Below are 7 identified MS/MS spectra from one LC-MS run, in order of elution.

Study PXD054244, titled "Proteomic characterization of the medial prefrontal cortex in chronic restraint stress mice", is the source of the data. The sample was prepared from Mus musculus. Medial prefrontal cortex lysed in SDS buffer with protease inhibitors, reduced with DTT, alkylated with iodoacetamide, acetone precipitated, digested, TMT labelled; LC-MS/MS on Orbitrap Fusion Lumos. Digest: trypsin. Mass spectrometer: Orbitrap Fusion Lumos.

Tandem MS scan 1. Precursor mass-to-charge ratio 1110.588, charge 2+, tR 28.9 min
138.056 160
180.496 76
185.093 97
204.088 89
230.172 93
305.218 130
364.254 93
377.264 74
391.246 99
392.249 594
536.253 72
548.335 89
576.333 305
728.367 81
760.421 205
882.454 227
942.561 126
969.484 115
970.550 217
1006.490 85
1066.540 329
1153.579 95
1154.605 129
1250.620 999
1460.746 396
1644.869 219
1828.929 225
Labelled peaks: {"728.367": "y8", "882.454": "y10", "969.484": "y11", "1066.540": "y12", "1153.579": "y13", "1250.620": "y14", "1460.746": "y16", "1644.869": "y18", "1828.929": "y20", "392.249": "b1", "576.333": "b3", "760.421": "b5", "970.550": "b7", "364.254": "a1", "548.335": "a3", "942.561": "a7", "185.093": "PS internal", "305.218": "whole tag"}
Proposed sequence: [+304.2071]-SPSPSPLPSPSPGSGPSAGPR [0.90]
PTMs: a TMTpro tag on the N-terminus | Matched intensity: 84% | Cleavages seen: 9 of 20 | Observed mass: 2219.161 Da

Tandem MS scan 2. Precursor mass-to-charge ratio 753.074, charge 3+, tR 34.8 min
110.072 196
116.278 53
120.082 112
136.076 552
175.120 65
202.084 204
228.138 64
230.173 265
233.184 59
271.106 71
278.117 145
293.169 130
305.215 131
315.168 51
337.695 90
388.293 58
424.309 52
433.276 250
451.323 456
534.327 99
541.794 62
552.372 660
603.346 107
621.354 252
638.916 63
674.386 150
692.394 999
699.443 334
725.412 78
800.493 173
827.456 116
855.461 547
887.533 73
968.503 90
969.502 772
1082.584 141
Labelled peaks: {"451.323": "y1", "552.372": "y2", "699.443": "y3", "800.493": "y4", "887.533": "y5", "433.276": "b1", "534.327": "b2", "621.354": "b3", "692.394": "b4", "855.461": "b5", "969.502": "b6", "1082.584": "b7", "603.346": "b3-H2O", "674.386": "b4-H2O", "202.084": "SN internal", "228.138": "NI internal", "278.117": "YN internal", "315.168": "NIS internal", "120.082": "immonium F", "136.076": "immonium Y", "305.215": "whole tag"}
Proposed sequence: [+304.2071]-QTSAYNISNSSTFTK[+304.2071] [0.99]
PTMs: a TMTpro tag on the N-terminus and a TMTpro tag on K15 | Matched intensity: 81% | Cleavages seen: 12 of 14 | Observed mass: 2256.200 Da

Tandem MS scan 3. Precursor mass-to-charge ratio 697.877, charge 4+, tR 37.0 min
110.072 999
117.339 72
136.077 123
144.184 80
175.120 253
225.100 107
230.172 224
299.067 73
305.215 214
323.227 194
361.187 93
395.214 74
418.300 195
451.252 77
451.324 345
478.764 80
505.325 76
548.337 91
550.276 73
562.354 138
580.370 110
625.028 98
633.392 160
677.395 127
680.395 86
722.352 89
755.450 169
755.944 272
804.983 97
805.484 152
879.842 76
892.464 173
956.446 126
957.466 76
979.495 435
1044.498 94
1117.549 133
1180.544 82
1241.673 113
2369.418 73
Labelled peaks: {"175.120": "y1", "956.446": "y8", "1180.544": "y10", "418.300": "b1", "562.354": "b3", "633.392": "b4", "755.450": "b9²⁺", "804.983": "b10²⁺", "722.352": "y6-CH4SO", "979.495": "y9-CH4SO", "110.072": "immonium H", "136.077": "immonium Y", "305.215": "whole tag", "805.484": "b10²⁺+i"}
Proposed sequence: [+304.2071]-ISGASEK[+304.2071]DIVHSGLAYTM[+15.9949]ER [0.90]
PTMs: a TMTpro tag on the N-terminus, a TMTpro tag on K7 and oxidation on M18 | Matched intensity: 51% | Cleavages seen: 7 of 19 | Observed mass: 2787.479 Da

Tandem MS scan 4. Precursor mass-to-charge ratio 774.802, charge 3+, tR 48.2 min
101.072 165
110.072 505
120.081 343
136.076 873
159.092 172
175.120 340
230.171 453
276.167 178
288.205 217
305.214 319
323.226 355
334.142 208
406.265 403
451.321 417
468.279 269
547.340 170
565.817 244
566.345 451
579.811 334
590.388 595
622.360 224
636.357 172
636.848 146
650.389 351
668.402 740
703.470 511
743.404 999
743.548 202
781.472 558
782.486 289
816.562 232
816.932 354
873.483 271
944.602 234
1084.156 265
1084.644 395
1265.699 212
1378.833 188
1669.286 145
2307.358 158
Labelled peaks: {"175.120": "y1", "288.205": "y2", "1265.699": "y8", "406.265": "b1", "590.388": "b3", "703.470": "b4", "816.562": "b5", "101.072": "immonium Q", "305.214": "whole tag"}
Proposed sequence: [+304.2071]-TLAILQIESEK[+304.2071]AELR [0.99]
PTMs: a TMTpro tag on the N-terminus and a TMTpro tag on K11 | Matched intensity: 22% | Cleavages seen: 7 of 14 | Observed mass: 2321.384 Da

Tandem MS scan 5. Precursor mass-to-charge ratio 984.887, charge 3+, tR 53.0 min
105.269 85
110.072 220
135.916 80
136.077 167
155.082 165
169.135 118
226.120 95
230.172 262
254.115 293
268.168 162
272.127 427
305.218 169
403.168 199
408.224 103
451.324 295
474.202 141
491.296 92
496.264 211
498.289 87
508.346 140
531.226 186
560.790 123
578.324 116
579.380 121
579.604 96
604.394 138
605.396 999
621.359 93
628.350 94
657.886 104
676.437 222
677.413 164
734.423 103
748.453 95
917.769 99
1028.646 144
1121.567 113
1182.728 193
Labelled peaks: {"451.324": "y1", "508.346": "y2", "605.396": "y3", "1028.646": "y8", "1182.728": "y10", "272.127": "b3", "403.168": "b4", "474.202": "b5", "531.226": "b6", "254.115": "b3-H2O", "155.082": "GP internal", "226.120": "AGP internal", "268.168": "PGL internal", "305.218": "whole tag"}
Proposed sequence: [+42.0106]-ASAMAGAGPAPGLPVAGGPVVPGPGVGIPGK[+304.2071] [0.90]
PTMs: acetylation on the N-terminus and a TMTpro tag on K31 | Matched intensity: 54% | Cleavages seen: 9 of 30 | Observed mass: 2951.639 Da

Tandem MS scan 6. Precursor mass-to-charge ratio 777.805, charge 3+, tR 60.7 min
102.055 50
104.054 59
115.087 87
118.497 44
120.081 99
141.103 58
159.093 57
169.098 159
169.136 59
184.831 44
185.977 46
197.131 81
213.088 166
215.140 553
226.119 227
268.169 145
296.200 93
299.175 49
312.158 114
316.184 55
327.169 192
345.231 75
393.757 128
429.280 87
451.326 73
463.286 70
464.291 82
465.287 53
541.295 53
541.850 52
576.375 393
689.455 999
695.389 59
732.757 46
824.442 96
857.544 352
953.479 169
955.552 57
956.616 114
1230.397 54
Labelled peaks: {"215.140": "y2", "316.184": "y3", "541.295": "y5", "463.286": "b2", "576.375": "b3", "689.455": "b4", "857.544": "b6", "956.616": "b7", "197.131": "y2-H2O", "141.103": "PA-CO internal", "169.098": "PA internal", "213.088": "PD internal", "226.119": "PQ internal", "268.169": "PAV internal", "312.158": "VPD internal", "327.169": "PQT internal"}
Proposed sequence: [+304.2071]-GTLLPAVLTLPVPDVPQTPV [0.90]
PTMs: a TMTpro tag on the N-terminus | Matched intensity: 68% | Cleavages seen: 8 of 19 | Observed mass: 2330.393 Da

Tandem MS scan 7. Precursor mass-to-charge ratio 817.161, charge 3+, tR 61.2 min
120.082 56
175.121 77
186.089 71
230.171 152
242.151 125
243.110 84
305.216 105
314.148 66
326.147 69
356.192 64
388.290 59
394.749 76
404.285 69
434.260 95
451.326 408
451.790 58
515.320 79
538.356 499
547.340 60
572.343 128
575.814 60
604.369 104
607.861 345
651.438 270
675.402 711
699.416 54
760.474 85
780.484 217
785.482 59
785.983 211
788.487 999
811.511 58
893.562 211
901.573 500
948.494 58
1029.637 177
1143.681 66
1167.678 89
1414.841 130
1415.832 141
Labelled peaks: {"451.326": "y1", "538.356": "y2", "651.438": "y3", "780.484": "y4", "893.562": "y5", "434.260": "b1", "547.340": "b2", "604.369": "b3", "675.402": "b4", "788.487": "b5", "901.573": "b6", "1029.637": "b7", "1143.681": "b8", "186.089": "NA internal", "242.151": "LQ internal", "243.110": "QN internal", "314.148": "QNA internal", "305.216": "whole tag"}
Proposed sequence: [+304.2071]-EIGAILQNAGTAILELSK[+304.2071] [0.99]
PTMs: a TMTpro tag on the N-terminus and a TMTpro tag on K18 | Matched intensity: 69% | Cleavages seen: 13 of 17 | Observed mass: 2448.461 Da